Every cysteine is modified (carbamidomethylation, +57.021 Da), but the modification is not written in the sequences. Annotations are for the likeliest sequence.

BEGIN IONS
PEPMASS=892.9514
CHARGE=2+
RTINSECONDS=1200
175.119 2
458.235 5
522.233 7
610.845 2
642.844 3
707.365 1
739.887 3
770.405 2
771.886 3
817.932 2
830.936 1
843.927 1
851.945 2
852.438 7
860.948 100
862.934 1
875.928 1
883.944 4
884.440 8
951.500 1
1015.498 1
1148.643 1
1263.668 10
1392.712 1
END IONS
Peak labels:
mz,ion
175.119,y1 +R
522.233,y4 +EM[+15.9949]A
1015.498,y8
642.844,y10(2+) +IR
707.365,y11(2+) +E
771.886,y12(2+) +E
770.405,b6
1148.643,b9 +HLK
1263.668,b10 +D
1392.712,b11 +E
458.235,y4-CH4SO
951.500,y8-CH4SO
610.845,y10-CH4SO(2+)
739.887,y12-CH4SO(2+)
860.948,parent-CH4SO(2+)
883.944,parent-H2O(2+)
884.440,parent-NH3(2+)
Proposed peptides:
* LEEEIRHLKDEM[+15.9949]AR (0.99)
PTMs: oxidation on M12
Molecular formula: C74H125N23O26S
Calculated monoisotopic mass: 1783.8887 Da
Precursor error: -0.2 ppm
Matched intensity: 92%
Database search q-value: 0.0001
Order not shown by the fragments: L1-E2, I5-R6, H7-K9, M12-A13

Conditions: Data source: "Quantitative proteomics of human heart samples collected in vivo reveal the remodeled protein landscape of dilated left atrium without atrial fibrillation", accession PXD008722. Source organism: Homo sapiens. Conditions of this sample: material: right atrium biopsy; clinical group: mitral valve regurgitation; fraction: 9. Proteolysis was carried out with trypsin. The fragmentation method was HCD, and the measurements were made on Q Exactive.